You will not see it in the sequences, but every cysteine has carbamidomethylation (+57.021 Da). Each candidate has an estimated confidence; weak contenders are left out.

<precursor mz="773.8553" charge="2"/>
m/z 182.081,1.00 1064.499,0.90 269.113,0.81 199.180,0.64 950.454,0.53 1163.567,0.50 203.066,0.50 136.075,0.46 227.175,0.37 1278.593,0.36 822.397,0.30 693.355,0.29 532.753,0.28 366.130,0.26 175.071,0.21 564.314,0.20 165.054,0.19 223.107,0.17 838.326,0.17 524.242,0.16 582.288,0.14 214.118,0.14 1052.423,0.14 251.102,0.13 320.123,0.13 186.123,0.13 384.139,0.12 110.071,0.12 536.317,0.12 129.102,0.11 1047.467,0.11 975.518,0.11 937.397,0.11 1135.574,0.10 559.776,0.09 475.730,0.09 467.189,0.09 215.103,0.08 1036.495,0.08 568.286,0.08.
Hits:
1) LLEAHEEQNVDSY (prob. 99%)
PTMs: none
Formula: C66H99N17O26
Precursor error: +0.9 ppm
Source protein: Alpha-soluble NSF attachment protein (NAPA, P54920)
Species: Homo sapiens
Peptide ends: one end was not made by the enzyme
Residues the ladder does not order: E3-H5
Ions assigned:
110.071	immonium H
136.075	immonium Y
175.071	int. DS-28
182.081	y1
186.123	int. NV-28
199.180	a2
203.066	int. DS
214.118	int. NV
215.103	int. VD
227.175	b2
251.102	y2-18
269.113	y2
366.130	y3-18
384.139	y3
467.189	int. EAHE
475.730	b8(2+)
524.242	b9-17(2+)
532.753	b9(2+)
536.317	a5
564.314	b5
582.288	b10(2+)
693.355	b6
822.397	b7
950.454	b8
1047.467	b9-17
1064.499	b9
1135.574	a10
1163.567	b10
1278.593	b11

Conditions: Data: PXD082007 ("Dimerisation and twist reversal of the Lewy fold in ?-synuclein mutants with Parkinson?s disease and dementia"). Biological source: Homo sapiens. Conditions of this sample: material: brain; extract: sarkosyl-insoluble fraction; method: label-free LC-MS/MS, Q Exactive Plus. Protein cleavage by trypsin. MS2 fragmentation method: HCD.